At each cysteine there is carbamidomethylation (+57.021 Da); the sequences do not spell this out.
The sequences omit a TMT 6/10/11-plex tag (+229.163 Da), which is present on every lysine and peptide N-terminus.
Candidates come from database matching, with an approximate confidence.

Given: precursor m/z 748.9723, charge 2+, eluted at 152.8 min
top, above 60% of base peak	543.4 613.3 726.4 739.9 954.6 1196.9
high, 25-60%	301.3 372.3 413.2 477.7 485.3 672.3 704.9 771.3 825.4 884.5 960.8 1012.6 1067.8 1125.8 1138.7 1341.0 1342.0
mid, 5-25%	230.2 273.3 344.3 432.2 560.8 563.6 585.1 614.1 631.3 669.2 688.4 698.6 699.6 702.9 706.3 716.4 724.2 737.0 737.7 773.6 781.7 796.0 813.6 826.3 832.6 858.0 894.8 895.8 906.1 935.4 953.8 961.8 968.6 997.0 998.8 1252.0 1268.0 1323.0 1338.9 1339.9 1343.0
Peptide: AALQLVELALAR (prob. 99%)
PTMs: only the fixed ones; Elemental formula: C65[13C]4H122N17[15N]O18; Calculated mass: 1495.9289 Da; Mass error: +0.8 ppm; Matched intensity: 55%; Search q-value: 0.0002; Source protein: Uncharacterized protein (PAPYR_10973, A0ABQ8U7P0); Position in protein: 703-714; Taxon: Paratrimastix pyriformis; Precursor neutral mass: 1495.930 Da; Residues the ladder does not order: L10-A11
Fragment matches: y5 = 543.4, y6 = 672.3, y7 = 771.3, y8 = 884.5, y9 = 1012.6, y10 = 1125.8, y10(2+) = 563.6, y11 = 1196.9, b1 = 301.3, b2 = 372.3, b3 = 485.3, b4 = 613.3, b5 = 726.4, b6 = 825.4, b7 = 954.6, b8 = 1067.8, b9 = 1138.7, b11 = 1323.0, a1 = 273.3, a2 = 344.3, a5 = 698.6, prec-H2O(2+) = 739.9, b4+i = 614.1, b6+i = 826.3

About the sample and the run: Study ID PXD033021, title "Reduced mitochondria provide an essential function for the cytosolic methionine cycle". The sample analysed here came from Paratrimastix pyriformis. The sample: material: cells; tmt channels: differential centrifugation subcellular fractions (LOPIT). Cleaved with trypsin. Instrument = Orbitrap Fusion; fragmentation = CID. Fragments were measured at unit resolution, so match them within 0.5 m/z.